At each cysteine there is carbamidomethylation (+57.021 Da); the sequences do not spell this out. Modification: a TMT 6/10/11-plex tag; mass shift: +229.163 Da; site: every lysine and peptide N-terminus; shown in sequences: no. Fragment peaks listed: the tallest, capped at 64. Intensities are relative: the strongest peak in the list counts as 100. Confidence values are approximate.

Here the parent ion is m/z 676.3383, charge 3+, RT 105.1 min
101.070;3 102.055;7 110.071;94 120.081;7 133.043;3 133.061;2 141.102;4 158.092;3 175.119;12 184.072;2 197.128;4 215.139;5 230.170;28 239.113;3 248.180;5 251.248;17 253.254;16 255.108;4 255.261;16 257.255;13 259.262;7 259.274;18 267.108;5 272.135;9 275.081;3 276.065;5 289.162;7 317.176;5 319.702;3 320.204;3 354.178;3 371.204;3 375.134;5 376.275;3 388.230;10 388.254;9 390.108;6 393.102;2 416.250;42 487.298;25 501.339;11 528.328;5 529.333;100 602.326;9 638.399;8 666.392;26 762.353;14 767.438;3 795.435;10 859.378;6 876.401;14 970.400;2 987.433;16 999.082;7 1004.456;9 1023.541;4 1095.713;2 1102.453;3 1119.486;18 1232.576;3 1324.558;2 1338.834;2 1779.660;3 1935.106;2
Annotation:
| m/z | ion |
|---|---|
| 175.119 | y1 |
| 289.162 | y2 |
| 388.230 | y3 |
| 487.298 | y4 |
| 602.326 | y5 |
| 762.353 | y6 |
| 876.401 | y7 |
| 1004.456 | y8 |
| 1119.486 | y9 |
| 1232.576 | y10 |
| 416.250 | b1 |
| 529.333 | b2 |
| 666.392 | b3 |
| 795.435 | b4 |
| 1023.541 | b6 |
| 158.092 | y1-17 |
| 272.135 | y2-17 |
| 371.204 | y3-17 |
| 859.378 | y7-17 |
| 987.433 | y8-17 |
| 1102.453 | y9-17 |
| 388.254 | a1 |
| 501.339 | a2 |
| 638.399 | a3 |
| 767.438 | a4 |
| 239.113 | int. HE-28 |
| 267.108 | int. HE |
| 275.081 | int. NC |
| 276.065 | int. CD |
| 375.134 | int. CDV |
| 390.108 | int. NCD |
| 101.070 | Imm-Q |
| 102.055 | Imm-E |
| 110.071 | Imm-H |
| 133.043 | Imm-C(cam) |
| 230.170 | cleaved tag |
Peptide: WLHEIDQNCDVVNR (0.99)
PTMs: only the fixed ones | Elemental formula: C84[13C]4H136N25[15N]O27S | Precursor mass error: +1.8 ppm | Intensity explained: 76% | Cleavages seen: 13 of 13 | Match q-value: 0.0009 | Protein's organism: Mytilus galloprovincialis

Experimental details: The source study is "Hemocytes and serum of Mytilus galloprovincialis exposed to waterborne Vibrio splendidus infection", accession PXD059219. Sample source (organism): Mytilus galloprovincialis. Sample conditions: run type: fraction series; material: hemocytes; tmt mix: 5 control and 5 Vibrio splendidus infected pools; fraction: high pH fraction 4. Digest: trypsin. Measured on LTQ Orbitrap Elite.